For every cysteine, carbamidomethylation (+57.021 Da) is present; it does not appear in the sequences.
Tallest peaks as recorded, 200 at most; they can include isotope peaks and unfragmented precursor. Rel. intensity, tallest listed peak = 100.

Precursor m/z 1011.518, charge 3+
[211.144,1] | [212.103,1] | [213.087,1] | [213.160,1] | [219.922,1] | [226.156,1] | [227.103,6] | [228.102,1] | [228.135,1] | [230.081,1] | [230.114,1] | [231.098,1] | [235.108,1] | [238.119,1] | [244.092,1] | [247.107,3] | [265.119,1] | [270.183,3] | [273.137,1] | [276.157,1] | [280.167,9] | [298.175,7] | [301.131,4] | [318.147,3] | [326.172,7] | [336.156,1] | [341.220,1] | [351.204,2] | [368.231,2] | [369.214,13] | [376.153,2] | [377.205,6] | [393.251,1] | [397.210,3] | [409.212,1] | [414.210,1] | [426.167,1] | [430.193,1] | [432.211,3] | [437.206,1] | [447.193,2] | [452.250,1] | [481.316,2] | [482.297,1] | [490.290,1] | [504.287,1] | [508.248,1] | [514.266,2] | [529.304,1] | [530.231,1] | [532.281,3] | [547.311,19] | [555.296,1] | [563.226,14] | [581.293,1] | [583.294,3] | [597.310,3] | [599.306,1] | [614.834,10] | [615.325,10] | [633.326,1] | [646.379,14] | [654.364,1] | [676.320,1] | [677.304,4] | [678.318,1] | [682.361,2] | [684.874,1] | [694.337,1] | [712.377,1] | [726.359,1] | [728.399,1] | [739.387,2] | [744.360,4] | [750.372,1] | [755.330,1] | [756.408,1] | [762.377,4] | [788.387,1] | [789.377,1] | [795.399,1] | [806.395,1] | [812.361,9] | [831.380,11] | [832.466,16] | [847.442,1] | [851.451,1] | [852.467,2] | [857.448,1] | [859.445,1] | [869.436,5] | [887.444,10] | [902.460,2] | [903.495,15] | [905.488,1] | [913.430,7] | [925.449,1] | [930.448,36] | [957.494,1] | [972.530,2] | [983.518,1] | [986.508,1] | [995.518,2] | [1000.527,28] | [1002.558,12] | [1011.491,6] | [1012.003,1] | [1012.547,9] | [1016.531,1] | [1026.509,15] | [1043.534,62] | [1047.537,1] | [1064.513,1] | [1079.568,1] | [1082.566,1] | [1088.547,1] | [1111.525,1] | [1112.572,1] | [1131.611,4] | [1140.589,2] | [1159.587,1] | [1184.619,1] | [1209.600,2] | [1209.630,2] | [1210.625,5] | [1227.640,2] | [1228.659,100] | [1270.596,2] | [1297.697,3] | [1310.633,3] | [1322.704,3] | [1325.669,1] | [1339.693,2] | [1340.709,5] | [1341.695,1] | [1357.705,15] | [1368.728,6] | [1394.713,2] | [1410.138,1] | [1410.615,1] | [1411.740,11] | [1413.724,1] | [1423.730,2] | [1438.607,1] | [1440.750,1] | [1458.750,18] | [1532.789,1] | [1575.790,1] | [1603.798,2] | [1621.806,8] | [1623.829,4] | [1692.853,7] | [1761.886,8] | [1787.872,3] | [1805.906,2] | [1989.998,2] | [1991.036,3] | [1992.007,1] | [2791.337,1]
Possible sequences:
1. HYFDPK(carb)VIPSIAYTEPEVAWVGLTEK (probable, 90%)
PTMs: carbamylation on K6 | Monoisotopic mass: 3031.5331 Da | Precursor neutral mass: 3031.532 Da | Order not shown by the fragments: H1-Y2, F3-D4, P5-K6, S10-I11, E25-K26
Explained peaks:
- 276.157: y2
- 377.205: y3
- 490.290: y4
- 547.311: y5
- 646.379: y6
- 832.466: y7
- 903.495: y8
- 452.250: y8(2+)
- 1002.558: y9
- 1131.611: y10
- 1228.659: y11
- 614.834: y11(2+)
- 1357.705: y12
- 1458.750: y13
- 1621.806: y14
- 1692.853: y15
- 995.518: y18(2+)
- 301.131: b2
- 563.226: b4
- 831.380: b6
- 930.448: b7
- 1043.534: b8
- 1140.589: b9
- 1340.709: b11
- 1411.740: b12
- 529.304: y5-H2O
- 1339.693: y12-H2O
- 1440.750: y13-H2O
- 1603.798: y14-H2O
- 986.508: y18-H2O(2+)
- 430.193: b3-H2O
- 913.430: b7-NH3
- 1026.509: b8-NH3
- 1209.600: b10-H2O
- 1322.704: b11-H2O
- 1394.713: b12-NH3
- 1787.872: b15-NH3
- 273.137: a2
- 902.460: a7
- 211.144: internal IP
- 213.087: internal DP
- 213.160: internal VI
- 227.103: internal EP
- 231.098: internal TE
- 235.108: internal AY
- 247.107: internal YT-H2O
- 265.119: internal YT
- 270.183: internal VGL
- 280.167: internal IPS-H2O
- 298.175: internal IPS
- 318.147: internal AYT-H2O
- 326.172: internal PEV
- 336.156: internal AYT
- 368.231: internal PK(carb)V
- 369.214: internal PSIA
- 397.210: internal PEVA
- 426.167: internal YFD
- 481.316: internal PK(carb)VI
- 532.281: internal PSIAY
- 633.326: internal PSIAYT
- 682.361: internal PEVAWV

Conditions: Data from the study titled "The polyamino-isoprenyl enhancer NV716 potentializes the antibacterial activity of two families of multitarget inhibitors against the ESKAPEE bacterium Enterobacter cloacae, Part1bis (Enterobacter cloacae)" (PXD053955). Material from Enterobacter cloacae was analysed. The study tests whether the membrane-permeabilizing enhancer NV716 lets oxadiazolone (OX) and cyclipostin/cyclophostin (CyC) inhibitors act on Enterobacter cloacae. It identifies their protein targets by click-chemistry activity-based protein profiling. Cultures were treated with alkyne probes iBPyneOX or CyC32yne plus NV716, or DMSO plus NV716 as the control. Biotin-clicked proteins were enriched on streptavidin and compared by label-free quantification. Recorded for this sample: strain: ATCC 23355; material: cell lysate; extract: streptavidin enrichment of click-labelled proteins. The protein sample was treated with trypsin for digestion. These spectra were measured on Q Exactive Plus. Charge deconvolution was applied to those fragments whose charge was readable.